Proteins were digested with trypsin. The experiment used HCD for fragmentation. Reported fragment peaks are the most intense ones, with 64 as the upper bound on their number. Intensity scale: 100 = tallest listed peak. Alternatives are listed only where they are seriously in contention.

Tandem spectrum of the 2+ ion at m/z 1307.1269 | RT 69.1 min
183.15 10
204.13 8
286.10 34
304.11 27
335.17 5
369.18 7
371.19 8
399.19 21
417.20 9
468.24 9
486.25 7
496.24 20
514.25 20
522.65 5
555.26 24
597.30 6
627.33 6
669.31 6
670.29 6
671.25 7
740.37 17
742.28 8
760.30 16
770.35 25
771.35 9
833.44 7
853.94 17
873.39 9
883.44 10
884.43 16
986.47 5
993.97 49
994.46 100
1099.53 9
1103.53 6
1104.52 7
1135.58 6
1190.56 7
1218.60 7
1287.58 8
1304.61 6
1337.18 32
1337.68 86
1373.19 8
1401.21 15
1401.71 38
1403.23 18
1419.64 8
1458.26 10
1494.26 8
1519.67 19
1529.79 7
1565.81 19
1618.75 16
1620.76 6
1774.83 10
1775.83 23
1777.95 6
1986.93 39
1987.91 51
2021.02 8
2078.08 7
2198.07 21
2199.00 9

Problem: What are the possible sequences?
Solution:
1) SDTIPIPN[+0.9840]GVVTNNSGYITNGYMGK	almost certain

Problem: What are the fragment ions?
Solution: y2 at 204.13, b3-H2O at 286.10, b3 at 304.11, y3 at 335.17, internal PN[+0.9840]GV at 369.18, internal N[+0.9840]GVV at 371.19, b4-H2O at 399.19, b4 at 417.20, internal PN[+0.9840]GVV at 468.24, a5 at 486.25, b5-H2O at 496.24, b5 at 514.25, y5 at 555.26, b6 at 627.33, y6 at 669.31, y7 at 770.35, y8 at 883.44, y19^2 at 993.97, y10 at 1103.53, y11 at 1190.56, y12-NH3 at 1287.58, y12 at 1304.61, y14 at 1519.67, y15 at 1618.75, y17 at 1774.83, y19 at 1986.93

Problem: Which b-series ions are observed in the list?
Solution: b3, b4, b5 and b6.